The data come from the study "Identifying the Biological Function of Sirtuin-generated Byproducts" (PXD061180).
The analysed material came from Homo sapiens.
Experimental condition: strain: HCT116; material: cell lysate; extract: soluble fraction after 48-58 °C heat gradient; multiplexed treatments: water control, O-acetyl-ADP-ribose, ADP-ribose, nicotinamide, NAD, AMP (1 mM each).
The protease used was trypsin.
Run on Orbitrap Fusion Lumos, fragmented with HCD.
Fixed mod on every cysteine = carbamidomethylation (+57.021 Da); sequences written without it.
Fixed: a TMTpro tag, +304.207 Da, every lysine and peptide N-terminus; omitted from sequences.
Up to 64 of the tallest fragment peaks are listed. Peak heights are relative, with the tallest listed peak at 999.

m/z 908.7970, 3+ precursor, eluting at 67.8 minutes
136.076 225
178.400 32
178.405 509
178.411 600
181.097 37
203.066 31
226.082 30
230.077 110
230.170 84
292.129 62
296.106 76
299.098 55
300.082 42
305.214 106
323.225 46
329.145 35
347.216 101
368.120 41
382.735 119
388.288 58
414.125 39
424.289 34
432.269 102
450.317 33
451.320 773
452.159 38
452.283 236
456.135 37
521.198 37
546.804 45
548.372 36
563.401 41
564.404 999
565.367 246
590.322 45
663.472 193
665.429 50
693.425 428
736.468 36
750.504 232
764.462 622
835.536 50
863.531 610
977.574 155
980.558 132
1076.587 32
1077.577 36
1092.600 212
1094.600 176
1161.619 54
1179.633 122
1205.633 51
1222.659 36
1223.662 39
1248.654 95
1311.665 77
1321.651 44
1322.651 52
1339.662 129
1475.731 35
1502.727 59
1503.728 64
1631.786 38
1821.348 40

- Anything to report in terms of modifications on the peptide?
  No, none.

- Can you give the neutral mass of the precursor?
  The m/z less the proton mass (1.00728), all multiplied by 3, is 2723.369 Da.

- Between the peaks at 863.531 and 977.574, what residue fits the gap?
  With a residue mass of 114.043, asparagine (N) matches the gap of 114.043.

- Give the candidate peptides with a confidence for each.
  FLQAVNDSCYQNDDSVLK, confident

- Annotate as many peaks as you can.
  y2 = 564.404 | y1 = 451.320 | b4 = 764.462 | b5 = 863.531 | b3 = 693.425 | b2 = 565.367 | b1 = 452.283 | y4 = 750.504 | Y immonium = 136.076 | b7 = 1092.600 | y3 = 663.472 | y7 = 1094.600 | b6 = 977.574 | y6 = 980.558 | b9 = 1339.662 | b8 = 1179.633 | int. ND = 230.077 | cleaved tag = 305.214 | a9 = 1311.665 | b10+i = 1503.728 | int. YQ = 292.129 | b10 = 1502.727 | b8-18 = 1161.619 | b9-18+i = 1322.651 | y8-17 = 1205.633 | a3 = 665.429 | a5 = 835.536 | b9-18 = 1321.651 | y8+i = 1223.662 | int. CYQ = 452.159 | int. YQND = 521.198 | a4 = 736.468 | y7-17 = 1077.577 | y8 = 1222.659 | int. VND = 329.145 | a1 = 424.289 | y7-18 = 1076.587 | int. DS = 203.066

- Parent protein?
  Importin-5 (IPO5, O00410), residues 221 to 238.

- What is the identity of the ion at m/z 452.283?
  m/z 452.283 corresponds to b1, i.e. the first residue (F), charge 1+.